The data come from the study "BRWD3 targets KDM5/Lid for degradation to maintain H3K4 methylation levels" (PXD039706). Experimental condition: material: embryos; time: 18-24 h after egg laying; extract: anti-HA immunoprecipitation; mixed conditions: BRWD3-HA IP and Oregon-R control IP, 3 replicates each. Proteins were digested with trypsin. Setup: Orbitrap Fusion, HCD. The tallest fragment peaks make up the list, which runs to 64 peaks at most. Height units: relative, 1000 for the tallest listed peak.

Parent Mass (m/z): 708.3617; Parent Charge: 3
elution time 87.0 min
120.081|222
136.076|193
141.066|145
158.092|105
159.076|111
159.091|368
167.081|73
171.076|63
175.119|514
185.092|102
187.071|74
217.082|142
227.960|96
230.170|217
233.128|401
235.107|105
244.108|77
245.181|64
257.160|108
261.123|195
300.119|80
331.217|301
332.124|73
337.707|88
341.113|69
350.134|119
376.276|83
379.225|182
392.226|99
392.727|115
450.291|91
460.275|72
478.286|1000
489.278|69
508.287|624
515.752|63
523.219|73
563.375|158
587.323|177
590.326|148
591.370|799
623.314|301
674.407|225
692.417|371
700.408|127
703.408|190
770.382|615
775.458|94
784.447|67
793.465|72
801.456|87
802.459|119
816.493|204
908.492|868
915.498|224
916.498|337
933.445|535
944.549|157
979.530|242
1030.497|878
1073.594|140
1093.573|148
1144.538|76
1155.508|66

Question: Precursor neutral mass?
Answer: Mass (neutral) 2122.063 Da, computed as (m/z − 1.00728) × 3.

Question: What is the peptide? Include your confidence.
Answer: [TMT6plex]-TFITTDANPYFDSFVR
How sure: 99%

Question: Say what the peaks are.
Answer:
- 120.081: imm. F
- 136.076: imm. Y
- 158.092: y1-NH3
- 159.076: int DA-CO
- 175.119: y1
- 187.071: int DA
- 217.082: int TD
- 230.170: whole tag
- 233.128: int PY-CO
- 235.107: int SF
- 257.160: y2-NH3
- 261.123: int PY
- 331.217: b1
- 332.124: int FDS-H2O
- 350.134: int FDS
- 450.291: a2
- 460.275: b2-H2O
- 478.286: b2
- 508.287: y4
- 515.752: y8^2
- 523.219: int PYFD
- 563.375: a3
- 591.370: b3
- 623.314: y5
- 674.407: b4-H2O
- 692.417: b4
- 770.382: y6
- 775.458: b5-H2O
- 793.465: b5
- 908.492: b6
- 933.445: y7
- 979.530: b7
- 1030.497: y8
- 1093.573: b8
- 1144.538: y9